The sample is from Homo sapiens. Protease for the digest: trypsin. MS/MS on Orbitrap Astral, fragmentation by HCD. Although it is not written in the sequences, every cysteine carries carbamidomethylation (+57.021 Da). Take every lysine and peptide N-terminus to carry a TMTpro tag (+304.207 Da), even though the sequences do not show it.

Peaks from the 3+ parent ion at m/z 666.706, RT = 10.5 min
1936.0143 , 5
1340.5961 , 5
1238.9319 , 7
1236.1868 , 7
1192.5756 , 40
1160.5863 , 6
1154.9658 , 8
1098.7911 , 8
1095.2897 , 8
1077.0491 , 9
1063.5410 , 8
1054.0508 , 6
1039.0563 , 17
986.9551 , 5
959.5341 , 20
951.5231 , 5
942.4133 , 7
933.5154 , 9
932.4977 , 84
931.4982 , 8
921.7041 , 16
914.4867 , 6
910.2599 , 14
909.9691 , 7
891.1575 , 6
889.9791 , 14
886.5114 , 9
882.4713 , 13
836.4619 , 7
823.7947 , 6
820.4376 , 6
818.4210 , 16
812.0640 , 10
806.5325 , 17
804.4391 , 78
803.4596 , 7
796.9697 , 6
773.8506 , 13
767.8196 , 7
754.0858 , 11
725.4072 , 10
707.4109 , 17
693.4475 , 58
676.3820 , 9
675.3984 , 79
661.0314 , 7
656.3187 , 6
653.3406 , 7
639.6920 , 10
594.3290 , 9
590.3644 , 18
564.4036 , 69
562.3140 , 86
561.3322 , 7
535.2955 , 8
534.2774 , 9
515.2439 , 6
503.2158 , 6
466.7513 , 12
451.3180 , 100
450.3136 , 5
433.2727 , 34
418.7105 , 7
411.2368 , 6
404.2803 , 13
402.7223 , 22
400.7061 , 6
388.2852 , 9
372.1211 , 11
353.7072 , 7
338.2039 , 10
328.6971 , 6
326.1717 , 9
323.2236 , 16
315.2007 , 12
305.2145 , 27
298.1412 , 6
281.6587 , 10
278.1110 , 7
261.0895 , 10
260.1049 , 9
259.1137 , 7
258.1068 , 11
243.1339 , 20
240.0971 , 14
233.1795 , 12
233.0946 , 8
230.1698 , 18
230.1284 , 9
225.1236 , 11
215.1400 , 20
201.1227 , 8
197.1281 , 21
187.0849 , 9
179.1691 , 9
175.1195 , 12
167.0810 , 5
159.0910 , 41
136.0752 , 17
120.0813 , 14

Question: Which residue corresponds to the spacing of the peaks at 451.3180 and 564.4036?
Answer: Observed 113.0856, residue mass 113.0841, matched to leucine or isoleucine (L/I).

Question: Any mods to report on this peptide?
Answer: No modifications to list.

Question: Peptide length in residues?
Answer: 11 residues.

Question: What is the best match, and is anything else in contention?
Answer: QELEQMEIELK (prob. 99%)

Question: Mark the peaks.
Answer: y1 = 451.32, b2 = 562.31, b5 = 932.50, b3 = 675.40, b4 = 804.44, y2 = 564.40, y3 = 693.45, b7 = 1192.58, b1 = 433.27, cleaved tag = 305.21, int(EL-CO) = 215.14, int(EL) = 243.13, y4 = 806.53, int(EQ-H2O) = 240.10, int(EQ) = 258.11, int(EL-H2O) = 225.12, int(ME) = 261.09, int(QM) = 260.10, b6 = 1063.54, int(ME-CO) = 233.09, parent-NH3+++ = 661.03, b5-H2O = 914.49, int(MEIE) = 503.22

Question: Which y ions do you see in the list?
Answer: y1, y2, y3 and y4.

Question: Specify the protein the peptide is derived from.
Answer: Girdin (CCDC88A, Q3V6T2), residues 279 to 289.